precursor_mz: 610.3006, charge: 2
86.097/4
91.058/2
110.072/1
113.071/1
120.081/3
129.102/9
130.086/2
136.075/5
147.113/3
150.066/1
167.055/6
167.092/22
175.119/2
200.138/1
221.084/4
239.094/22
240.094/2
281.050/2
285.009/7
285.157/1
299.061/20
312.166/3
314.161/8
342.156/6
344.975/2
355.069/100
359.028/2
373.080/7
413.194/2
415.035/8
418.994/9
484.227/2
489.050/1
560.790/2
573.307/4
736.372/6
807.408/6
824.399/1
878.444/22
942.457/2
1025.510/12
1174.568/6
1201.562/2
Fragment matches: 175.119 -> y1; 573.307 -> y7; 736.372 -> y8; 807.408 -> y9; 878.444 -> y10; 1025.510 -> y11; 342.156 -> b2; 413.194 -> b3; 484.227 -> b4; 167.092 -> a1; 314.161 -> a2; 285.157 -> int(GAGV); 110.072 -> Imm-H; 120.081 -> Imm-F; 136.075 -> Imm-Y
Rank 1: H(cam)FAAYGAGVGGR
Assignment confidence: 45%
Alternatives: (cam)-HFAAYGAGVGGR, 40%
The doubt is over which residue is modified.
From protein: Periplasmic beta-glucosidase (SAMN05444388_101366, A0A1M5GDM2)
Protein positions: 202-213

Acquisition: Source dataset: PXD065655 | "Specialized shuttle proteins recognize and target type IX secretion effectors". The sample analysed here came from Flavobacterium johnsoniae. Sample details: strain: CJ1827 (streptomycin-resistant derivative of ATCC 17061); material: cell lysate; medium: Casitone Yeast Extract (CYE); extract: anti-GFP co-immunoprecipitation after DSSO cross-linking. Cleavage enzyme: trypsin. Acquired on Q Exactive Plus. Fragment m/z values are singly charged equivalents where a charge could be assigned, and as recorded otherwise.